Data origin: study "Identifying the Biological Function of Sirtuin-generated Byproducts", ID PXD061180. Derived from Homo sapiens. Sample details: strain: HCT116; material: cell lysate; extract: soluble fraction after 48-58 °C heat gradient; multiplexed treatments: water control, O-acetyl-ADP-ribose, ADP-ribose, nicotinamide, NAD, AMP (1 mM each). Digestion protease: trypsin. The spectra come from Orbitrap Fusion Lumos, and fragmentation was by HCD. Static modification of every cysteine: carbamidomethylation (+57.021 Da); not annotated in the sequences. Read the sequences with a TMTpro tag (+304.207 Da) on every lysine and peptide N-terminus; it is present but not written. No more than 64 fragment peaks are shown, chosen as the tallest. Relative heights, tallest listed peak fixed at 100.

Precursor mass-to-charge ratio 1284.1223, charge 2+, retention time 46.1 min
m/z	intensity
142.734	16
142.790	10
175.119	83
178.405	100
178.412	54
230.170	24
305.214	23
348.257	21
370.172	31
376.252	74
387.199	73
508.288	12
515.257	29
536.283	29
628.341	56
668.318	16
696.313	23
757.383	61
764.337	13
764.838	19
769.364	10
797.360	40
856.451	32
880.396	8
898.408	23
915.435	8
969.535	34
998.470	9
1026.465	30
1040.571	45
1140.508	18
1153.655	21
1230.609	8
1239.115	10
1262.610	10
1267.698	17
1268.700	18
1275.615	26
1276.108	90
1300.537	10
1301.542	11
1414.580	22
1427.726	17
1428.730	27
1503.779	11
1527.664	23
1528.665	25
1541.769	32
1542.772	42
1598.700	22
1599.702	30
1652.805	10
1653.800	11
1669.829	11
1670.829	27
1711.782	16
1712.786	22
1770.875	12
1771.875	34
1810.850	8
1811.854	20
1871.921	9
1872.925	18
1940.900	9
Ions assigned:
ion	m/z
y1 +R	175.119
y3 +PD	387.199
y4 +Q	515.257
y5 +L	628.341
y6 +E	757.383
y7 +V	856.451
y8 +L	969.535
y9 +A	1040.571
y10 +L	1153.655
y11 +N	1267.698
y12 +C	1427.726
y13 +N	1541.769
y14 +Q	1669.829
y15 +T	1770.875
y16 +T	1871.921
b1 +A	376.252
b2 +C	536.283
b3 +C	696.313
b4 +T	797.360
b5 +T	898.408
b6 +Q	1026.465
b7 +N	1140.508
b8 +C	1300.537
b9 +N	1414.580
b10 +L	1527.664
b11 +A	1598.700
b12 +L	1711.782
b13 +V	1810.850
y3-NH3	370.172
y14-NH3	1652.805
b5-H2O	880.396
a1	348.257
a2	508.288
a3	668.318
a4	769.364
a6	998.470
prec-NH3++	1275.615
tag ion	305.214
y11 isotope	1268.700
b8 isotope	1301.542
y12 isotope	1428.730
b10 isotope	1528.665
y13 isotope	1542.772
b11 isotope	1599.702
y14-NH3 isotope	1653.800
b12 isotope	1712.786
y16 isotope	1872.925
Top candidate: ACCTTQNCNLALVELQPDR (99%)
Modifications: only the fixed ones; Calculated mass: 2566.2263 Da; Precursor error: +1.5 ppm; Explained intensity: 73%; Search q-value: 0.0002; Protein match: Kunitz-type protease inhibitor 1 (SPINT1, O43278); Residues: 90-108; Protein's organism: Homo sapiens